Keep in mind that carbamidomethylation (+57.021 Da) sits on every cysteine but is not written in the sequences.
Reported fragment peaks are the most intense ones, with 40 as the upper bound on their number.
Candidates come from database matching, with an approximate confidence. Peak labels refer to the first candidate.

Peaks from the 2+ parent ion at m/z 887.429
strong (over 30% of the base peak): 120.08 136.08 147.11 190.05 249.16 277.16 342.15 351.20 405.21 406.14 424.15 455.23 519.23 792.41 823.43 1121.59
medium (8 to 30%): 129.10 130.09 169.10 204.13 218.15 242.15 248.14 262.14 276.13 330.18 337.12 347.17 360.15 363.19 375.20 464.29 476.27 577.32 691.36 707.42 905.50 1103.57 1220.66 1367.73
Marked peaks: 147.11 -> y1+; 218.15 -> y2+; 129.10 -> y1-H2O+; 130.09 -> y1-NH3+; 792.41 -> y14-H2O++
Call: GDLPASVQCWEEAIAK [tentative]
Precursor neutral mass: 1772.843 Da

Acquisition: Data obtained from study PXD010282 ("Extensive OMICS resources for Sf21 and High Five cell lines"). Species listed for the study: Spodoptera frugiperda and Trichoplusia ni. Conditions of this sample: strain: Sf21; material: cells; extract: tryptic peptides, high pH reversed-phase prefractionated; method: MaxQuant Andromeda peak list, HCD FTMS. Digestion of the proteins employed trypsin. Peaks come from MaxQuant's processed lists, in which most multiply charged fragments are given as 1+.